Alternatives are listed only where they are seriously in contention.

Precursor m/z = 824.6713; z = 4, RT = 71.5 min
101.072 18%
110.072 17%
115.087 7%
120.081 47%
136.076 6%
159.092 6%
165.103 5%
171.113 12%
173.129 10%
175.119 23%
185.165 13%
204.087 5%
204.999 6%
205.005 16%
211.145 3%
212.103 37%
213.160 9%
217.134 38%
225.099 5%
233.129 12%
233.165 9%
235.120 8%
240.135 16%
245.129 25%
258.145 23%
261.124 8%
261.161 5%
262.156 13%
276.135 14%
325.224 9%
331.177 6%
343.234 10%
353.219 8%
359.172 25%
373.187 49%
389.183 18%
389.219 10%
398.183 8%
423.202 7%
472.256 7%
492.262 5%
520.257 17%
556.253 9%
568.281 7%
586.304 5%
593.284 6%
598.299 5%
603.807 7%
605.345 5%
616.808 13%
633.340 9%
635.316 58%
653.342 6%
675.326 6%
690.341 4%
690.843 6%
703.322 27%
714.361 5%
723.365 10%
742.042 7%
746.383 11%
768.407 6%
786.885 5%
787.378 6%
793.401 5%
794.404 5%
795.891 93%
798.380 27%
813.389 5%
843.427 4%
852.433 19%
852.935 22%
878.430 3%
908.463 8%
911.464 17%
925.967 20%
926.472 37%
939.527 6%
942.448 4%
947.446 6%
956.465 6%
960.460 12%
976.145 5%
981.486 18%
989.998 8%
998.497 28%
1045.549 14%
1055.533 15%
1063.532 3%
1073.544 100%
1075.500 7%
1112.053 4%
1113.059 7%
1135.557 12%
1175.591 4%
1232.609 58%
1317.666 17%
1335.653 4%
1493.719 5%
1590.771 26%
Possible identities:
1. LGSLPYHSAFPFQFLPNFPHSLYPFTDR	0.99
Mods: none
Molecular formula: C161H219N37O39
Bond coverage: 19 of 27
From protein: Histone-lysine N-methyltransferase PRDM16 (PRDM16, Q9HAZ2)
Residues: 716-743
Species: Homo sapiens
Order not fixed by the main ion series: L1-G2, L4-H7, S8-A9, P24-D27
Peak annotations: 101.072 is immonium Q | 110.072 is immonium H | 120.081 is immonium F | 136.076 is immonium Y | 171.113 is b2 | 175.119 is y1 | 211.145 is internal LP | 212.103 is internal PN | 217.134 is internal FP-CO | 225.099 is internal HS | 233.165 is internal FL-CO | 235.120 is internal PH | 240.135 is b3-H2O | 245.129 is internal FP | 258.145 is b3 | 261.124 is y4-NH3++ | 261.161 is internal FL | 276.135 is internal FQ | 353.219 is b4-H2O | 359.172 is internal PNF | 373.187 is y3-H2O | 389.219 is internal QFL | 398.183 is internal PYH | 423.202 is internal FQF | 472.256 is internal FLPN | 520.257 is y4-H2O | 556.253 is internal PYHSA | 568.281 is y9++ | 593.284 is internal PNFPH | 598.299 is internal PHSLY | 616.808 is y10++ | 633.340 is internal PFQFL | 635.316 is y5 | 690.341 is y11++ | 690.843 is y11++ isotope | 703.322 is internal PYHSAF | 714.361 is b13-H2O++ | 723.365 is b13++ | 768.407 is b7 | 786.885 is y13-H2O++ | 787.378 is y13-NH3++ | 795.891 is y13++ | 798.380 is y6 | 843.427 is y21+++ | 852.433 is y14++ | 852.935 is y14++ isotope | 908.463 is b9-H2O | 911.464 is y7 | 925.967 is y15++ | 926.472 is b9 | 989.998 is y16++ | 998.497 is y8 | 1045.549 is a10 | 1055.533 is b10-H2O | 1063.532 is y17++ | 1073.544 is b10 | 1112.053 is y18++ | 1135.557 is y9 | 1232.609 is y10 | 1317.666 is b12 | 1493.719 is y12 | 1590.771 is y13

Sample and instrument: The specimen is from Homo sapiens. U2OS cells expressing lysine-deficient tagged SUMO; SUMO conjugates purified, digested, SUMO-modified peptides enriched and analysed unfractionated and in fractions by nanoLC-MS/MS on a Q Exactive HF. Conditions of this sample: strain: U2OS; material: cells; method: Q Exactive HF; fraction: F5. The digestion used trypsin. The fragmentation method was HCD.